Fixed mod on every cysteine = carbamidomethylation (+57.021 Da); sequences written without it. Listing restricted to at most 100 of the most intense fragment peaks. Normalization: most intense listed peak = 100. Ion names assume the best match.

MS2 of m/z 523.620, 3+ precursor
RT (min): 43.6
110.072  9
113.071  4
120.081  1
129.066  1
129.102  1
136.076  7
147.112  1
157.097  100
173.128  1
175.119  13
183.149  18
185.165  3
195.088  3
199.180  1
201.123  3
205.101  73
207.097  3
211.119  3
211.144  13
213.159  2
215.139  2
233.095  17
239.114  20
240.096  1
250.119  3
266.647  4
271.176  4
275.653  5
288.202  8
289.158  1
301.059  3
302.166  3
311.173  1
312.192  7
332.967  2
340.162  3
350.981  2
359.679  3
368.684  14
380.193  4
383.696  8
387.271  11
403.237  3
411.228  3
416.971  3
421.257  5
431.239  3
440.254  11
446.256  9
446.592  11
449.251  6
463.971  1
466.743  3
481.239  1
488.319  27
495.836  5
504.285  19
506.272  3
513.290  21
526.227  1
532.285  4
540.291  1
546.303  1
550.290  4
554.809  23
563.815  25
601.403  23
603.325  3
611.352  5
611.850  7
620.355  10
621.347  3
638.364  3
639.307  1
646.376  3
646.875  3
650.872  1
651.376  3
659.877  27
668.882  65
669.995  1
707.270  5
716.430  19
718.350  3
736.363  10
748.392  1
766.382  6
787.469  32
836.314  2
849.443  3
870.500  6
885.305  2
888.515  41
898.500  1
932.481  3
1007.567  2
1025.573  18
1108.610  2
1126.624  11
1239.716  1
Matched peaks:
  175.119 y1 +R
  288.202 y2 +L
  387.271 y3 +V
  488.319 y4 +T
  601.403 y5 +I
  716.430 y6 +D
  787.469 y7 +A
  888.515 y8 +T
  1025.573 y9 +H
  513.290 y9(2+)
  1126.624 y10 +T
  563.815 y10(2+)
  1239.716 y11 +L
  620.355 y11(2+)
  668.882 y12(2+) +P
  446.256 y12(3+)
  233.095 b2 +TM
  271.176 y2-NH3
  870.500 y8-H2O
  1007.567 y9-H2O
  504.285 y9-H2O(2+)
  1108.610 y10-H2O
  554.809 y10-H2O(2+)
  611.352 y11-H2O(2+)
  659.877 y12-H2O(2+)
  205.101 a2
  173.128 internal TV-CO
  183.149 internal PL-CO
  185.165 internal VL-CO
  201.123 internal TV
  211.119 internal TH-CO
  211.144 internal PL
  213.159 internal VL
  215.139 internal LT
  239.114 internal TH
  312.192 internal PLT
  340.162 internal THT
  449.251 internal PLTH
  110.072 H immonium
  446.592 y12(3+) iso1
  611.850 y11-H2O(2+) iso1
Potential peptides:
#1 TMPLTHTADITVLR - 99%
PTMs: none | Chemical formula: C68H117N19O21S | Share of listed intensity explained: 68% | Protein: Intraflagellar transport protein 140 homolog (IFT140, Q96RY7) | Location: 97-110 | Protein's organism: Homo sapiens | Stretches of unproven order: T1-M2

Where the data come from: Sample origin: Homo sapiens. Peptide fragmentation: HCD.